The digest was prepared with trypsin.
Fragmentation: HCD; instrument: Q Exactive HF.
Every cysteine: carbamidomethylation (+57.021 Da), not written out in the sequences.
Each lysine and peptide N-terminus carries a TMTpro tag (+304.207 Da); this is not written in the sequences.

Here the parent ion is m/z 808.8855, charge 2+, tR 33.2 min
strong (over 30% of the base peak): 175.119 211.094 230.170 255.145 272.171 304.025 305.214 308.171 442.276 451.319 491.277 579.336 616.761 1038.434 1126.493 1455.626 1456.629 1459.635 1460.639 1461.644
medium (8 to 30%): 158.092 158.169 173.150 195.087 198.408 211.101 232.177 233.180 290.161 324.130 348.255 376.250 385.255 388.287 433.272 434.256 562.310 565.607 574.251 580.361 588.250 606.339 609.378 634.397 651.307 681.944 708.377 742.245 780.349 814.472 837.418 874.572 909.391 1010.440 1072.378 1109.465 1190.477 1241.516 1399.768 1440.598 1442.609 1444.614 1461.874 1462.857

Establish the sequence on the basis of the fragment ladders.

The precursor m/z of 808.8855 at charge 2+ translates to a neutral mass of 1615.756 Da.

y ladder, starting at 19.018 for water plus a proton, read from the C-terminus:
y1 175.119: +156.101 = R
y2 272.171: +97.052 = P
y3 385.255: +113.084 = L/I
y4 442.276: +57.021 = G
y5 579.336: +137.060 = H
y6 708.377: +129.041 = E
y7 837.418: +129.041 = E
y9 1126.493: +289.075 = a mass that would fit C(+57.02) + E
y10 1241.516: +115.023 = D
End of the y ladder to MH+: 375.25 = A with the terminal +304.21

The b series goes from the N-terminus, and its starting value is a proton (1.007):
b1 376.250: +375.243 = A with the terminal +304.21
b2 491.277: +115.027 = D
b3 651.307: +160.030 = C(+57.02)
b4 780.349: +129.042 = E
b5 909.391: +129.042 = E
b6 1038.434: +129.043 = E

Match = ADCEEEHGIPR, mass (calc.) = 1615.759 Da. Caveat: nothing in these steps tells L from I.

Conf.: 99%
Ions assigned: 579.336 is y5; 175.119 is y1; 1126.493 is y9; 272.171 is y2; 305.214 is intact tag; 442.276 is y4; 1038.434 is b6; 308.171 is HGI internal; 616.761 is b8^2+; 491.277 is b2; 255.145 is y2-NH3; 708.377 is y6; 909.391 is b5; 195.087 is HG internal; 588.250 is b7^2+; 348.255 is a1; 562.310 is y5-NH3; 651.307 is b3; 324.130 is EHG internal; 837.418 is y7; 1010.440 is a6; 1241.516 is y10; 158.092 is y1-NH3; 780.349 is b4; 385.255 is y3; 1109.465 is y9-NH3; 376.250 is b1